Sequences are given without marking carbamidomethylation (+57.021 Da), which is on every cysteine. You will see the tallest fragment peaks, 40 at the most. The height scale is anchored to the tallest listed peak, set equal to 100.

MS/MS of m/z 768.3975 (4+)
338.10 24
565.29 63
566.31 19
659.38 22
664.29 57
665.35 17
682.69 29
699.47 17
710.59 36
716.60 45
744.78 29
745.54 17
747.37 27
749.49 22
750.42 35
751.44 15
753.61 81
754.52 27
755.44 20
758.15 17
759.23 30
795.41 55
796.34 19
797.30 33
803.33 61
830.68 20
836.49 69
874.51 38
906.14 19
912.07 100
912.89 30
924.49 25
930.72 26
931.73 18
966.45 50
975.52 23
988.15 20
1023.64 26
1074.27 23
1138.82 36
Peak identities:
y2 338.10
y4 565.29
y5 664.29
y6 795.41
y7 924.49
y19^3 747.37
b13^2 759.23
b16^2 930.72
b17^2 988.15
b17^3 659.38
b18^2 1023.64
b18^3 682.69
b19^2 1074.27
b19^3 716.60
b20^2 1138.82
b21^3 803.33
b24^3 912.07
b25^3 966.45
y4 13C 566.31
y5 13C 665.35
y6 13C 796.34
Match: KIYADKLEQEKVATLEDATEMVNLYR [highly likely]
Modifications: none
Monoisotopic mass: 3069.5693 Da
Mass error: -2.7 ppm
Matched intensity: 58%
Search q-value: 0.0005
Neutral mass: 3069.561 Da
Order taken from the database: K1-L7, E8-A13, T14-E16, N23-L24

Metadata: Proteins were subjected to digestion with trypsin. The fragmentation method was CID, and the measurements were made on LTQ Orbitrap Elite. Fragment tolerance: 0.5 m/z.